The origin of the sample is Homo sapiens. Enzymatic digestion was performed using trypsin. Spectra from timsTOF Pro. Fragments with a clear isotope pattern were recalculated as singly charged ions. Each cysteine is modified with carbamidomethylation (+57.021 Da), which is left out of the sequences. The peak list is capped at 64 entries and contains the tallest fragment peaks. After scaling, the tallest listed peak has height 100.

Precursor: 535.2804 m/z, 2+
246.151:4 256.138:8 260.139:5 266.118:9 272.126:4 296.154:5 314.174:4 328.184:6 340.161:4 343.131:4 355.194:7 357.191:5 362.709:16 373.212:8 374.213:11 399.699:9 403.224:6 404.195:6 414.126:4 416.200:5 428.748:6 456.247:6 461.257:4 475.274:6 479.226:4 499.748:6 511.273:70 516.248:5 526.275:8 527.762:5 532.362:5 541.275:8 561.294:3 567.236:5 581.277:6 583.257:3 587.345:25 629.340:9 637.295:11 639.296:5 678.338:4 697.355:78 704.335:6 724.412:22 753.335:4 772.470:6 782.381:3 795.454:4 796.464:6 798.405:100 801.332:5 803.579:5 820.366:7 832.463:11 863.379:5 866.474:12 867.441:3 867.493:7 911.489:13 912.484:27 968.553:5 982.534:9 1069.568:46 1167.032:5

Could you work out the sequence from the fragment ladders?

Precursor (2+) at m/z 535.2804: neutral mass 1068.546 Da.

y series (read from the C-terminus; start 19.018, water plus a proton):
y 374.213: +355.195 = a gap, left open
y 511.273: +137.060 = H
y 697.355: +186.082 = W
y 798.405: +101.050 = T
y 911.489: +113.084 = L/I
y 982.534: +71.045 = A
Mass difference, last y ion to MH+: 87.02 = S

The steps fix SALTWH<gap 355.195>, where a mass stands for residues that they leave open. Read L as L or I.

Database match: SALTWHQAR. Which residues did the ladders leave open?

355.195: QAR, 355.197 by calculation
The whole peptide comes to 1068.546 Da, against 1068.546 measured.

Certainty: near certain
Peak labels: 798.405 is y6, 697.355 is y5, 511.273 is y4, 911.489 is y7, 374.213 is y3, 399.699 is y6++, 982.534 is y8, 373.212 is b4, 541.275 is b5-H2O, 256.138 is y4++, 526.275 is parent-H2O++, 355.194 is b4-H2O, 456.247 is y7++, 404.195 is b7-NH3++, 357.191 is y3-NH3, 678.338 is b6-H2O